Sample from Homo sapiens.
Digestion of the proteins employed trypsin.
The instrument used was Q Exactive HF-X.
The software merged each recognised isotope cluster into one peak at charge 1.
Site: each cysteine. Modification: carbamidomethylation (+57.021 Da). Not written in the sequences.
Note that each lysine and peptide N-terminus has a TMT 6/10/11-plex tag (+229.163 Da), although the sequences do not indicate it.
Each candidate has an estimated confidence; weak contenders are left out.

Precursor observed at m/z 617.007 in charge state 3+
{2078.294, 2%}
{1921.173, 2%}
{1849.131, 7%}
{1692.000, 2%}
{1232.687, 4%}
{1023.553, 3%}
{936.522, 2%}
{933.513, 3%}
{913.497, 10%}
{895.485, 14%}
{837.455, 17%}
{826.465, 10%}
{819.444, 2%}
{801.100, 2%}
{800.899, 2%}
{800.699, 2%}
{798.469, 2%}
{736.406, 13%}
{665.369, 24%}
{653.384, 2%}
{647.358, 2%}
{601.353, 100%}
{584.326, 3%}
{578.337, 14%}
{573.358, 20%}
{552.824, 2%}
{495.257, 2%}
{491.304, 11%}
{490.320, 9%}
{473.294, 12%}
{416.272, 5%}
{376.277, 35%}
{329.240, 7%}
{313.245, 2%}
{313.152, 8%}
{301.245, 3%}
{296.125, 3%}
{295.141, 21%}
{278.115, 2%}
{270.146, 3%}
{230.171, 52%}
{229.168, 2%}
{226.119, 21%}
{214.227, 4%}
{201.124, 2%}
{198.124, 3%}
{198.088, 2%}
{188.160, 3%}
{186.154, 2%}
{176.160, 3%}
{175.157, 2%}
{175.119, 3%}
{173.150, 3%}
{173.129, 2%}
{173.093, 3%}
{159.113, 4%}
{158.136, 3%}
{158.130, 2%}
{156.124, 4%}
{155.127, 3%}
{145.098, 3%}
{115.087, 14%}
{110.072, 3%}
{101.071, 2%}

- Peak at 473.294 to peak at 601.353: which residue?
  A gap of 128.059 fits glutamine (Q), residue mass 128.059.

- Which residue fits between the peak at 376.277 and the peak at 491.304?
  A gap of 115.027 fits aspartate (D), residue mass 115.027.

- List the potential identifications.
  - VSGQPQSVTASSDK - high

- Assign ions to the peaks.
  b4 (601.353), cleaved tag (230.171), y1 (376.277), y4 (665.369), int(PQS-18) (295.141), int(QP) (226.119), a4 (573.358), y6 (837.455), b7-18 (895.485), y3 (578.337), y5 (736.406), b3 (473.294), y2 (491.304), b7 (913.497), b6 (826.465), int(PQS) (313.152), b1 (329.240), b2 (416.272), int(TA) (173.093), int(TA-28) (145.098), y8 (1023.553), b4-17 (584.326), a1 (301.245), int(QP-28) (198.124), imm. Q (101.071), a6 (798.469), int(VT) (201.124), y6-18 (819.444), y7 (936.522), y4-18 (647.358), int(VT-28) (173.129)

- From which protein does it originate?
  ADP-ribosylation factor GTPase-activating protein 1 (ARFGAP1, Q8N6T3), residues 149 to 162.

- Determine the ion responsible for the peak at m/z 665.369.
  The identity of the m/z 665.369 peak is y4: the last 4 residues (SSDK), charge 1+.

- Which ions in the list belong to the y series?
  y1, y2, y3, y4, y5, y6, y7 and y8.

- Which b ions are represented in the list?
  b1, b2, b3, b4, b6 and b7.